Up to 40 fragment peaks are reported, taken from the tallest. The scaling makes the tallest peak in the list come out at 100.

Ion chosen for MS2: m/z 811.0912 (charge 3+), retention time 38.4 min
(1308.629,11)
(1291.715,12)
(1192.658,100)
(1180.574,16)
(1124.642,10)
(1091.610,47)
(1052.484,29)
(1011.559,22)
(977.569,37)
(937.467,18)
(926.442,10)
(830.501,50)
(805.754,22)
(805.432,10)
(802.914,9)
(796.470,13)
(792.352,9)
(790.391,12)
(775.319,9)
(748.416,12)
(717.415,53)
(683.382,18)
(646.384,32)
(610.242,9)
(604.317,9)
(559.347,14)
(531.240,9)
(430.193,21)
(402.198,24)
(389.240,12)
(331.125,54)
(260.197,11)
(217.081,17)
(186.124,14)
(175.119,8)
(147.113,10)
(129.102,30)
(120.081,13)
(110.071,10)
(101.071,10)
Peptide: RFEKGDIFVDLGKFEGVMTSR, probability 0.60
Measured neutral mass: 2430.252 Da
Peaks accounted for: 120.081 -> immonium F; 175.119 -> y1+; 604.317 -> b10++; 926.442 -> y8+
Further peaks fit a co-eluting peptide: TDNVTNFLASGIEIK (2+, m/z 811.43): 147.113 -> y1+; 217.081 -> b2+; 260.197 -> y2+; 331.125 -> b3+; 389.240 -> y3+; 430.193 -> b4+; 531.240 -> b5+; 559.347 -> y5+; 717.415 -> y7+; 792.352 -> b7+; 830.501 -> y8+; 977.569 -> y9+; 1091.610 -> y10+; 1192.658 -> y11+

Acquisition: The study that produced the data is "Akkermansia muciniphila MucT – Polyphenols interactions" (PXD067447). The sample comes from Akkermansia muciniphila ATCC BAA-835. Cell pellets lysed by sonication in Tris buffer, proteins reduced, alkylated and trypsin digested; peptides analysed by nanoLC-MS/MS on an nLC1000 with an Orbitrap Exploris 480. Experimental condition: strain: MucT (ATCC BAA-835); material: cells; medium: basal medium; treatment: vehicle control; time: 21 h. Protease: trypsin. Precursors were fragmented using HCD; instrument: Orbitrap Exploris 480.